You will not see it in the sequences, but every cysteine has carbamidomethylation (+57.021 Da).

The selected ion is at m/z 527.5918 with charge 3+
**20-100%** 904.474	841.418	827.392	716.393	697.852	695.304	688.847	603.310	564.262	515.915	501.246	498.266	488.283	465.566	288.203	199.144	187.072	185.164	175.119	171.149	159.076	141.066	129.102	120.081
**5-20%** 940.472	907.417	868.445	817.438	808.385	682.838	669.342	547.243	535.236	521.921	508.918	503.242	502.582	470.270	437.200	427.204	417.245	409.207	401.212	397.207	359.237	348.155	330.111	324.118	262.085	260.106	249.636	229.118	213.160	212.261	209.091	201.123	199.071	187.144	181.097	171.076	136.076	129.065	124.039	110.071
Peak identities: 175.119 y1, 288.203 y2, 359.237 y3, 488.283 y4, 669.342 y13++, 697.852 y14++, 187.072 b2, 470.270 y4-H2O, 688.847 y14-H2O++, 159.076 a2, 521.921 precursor-NH3+++
Potential peptides:
- GEGGSGLLAAIEEAIR, carrying a calcium ion in place of two protons (+37.947 Da) at an undetermined site | 0.40
- something unlisted | 0.60
Observed mass: 1579.754 Da

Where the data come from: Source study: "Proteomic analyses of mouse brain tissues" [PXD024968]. The sample comes from Mus musculus. The peptides result from digestion with trypsin. The instrument was Q Exactive HF, and the fragmentation method was HCD.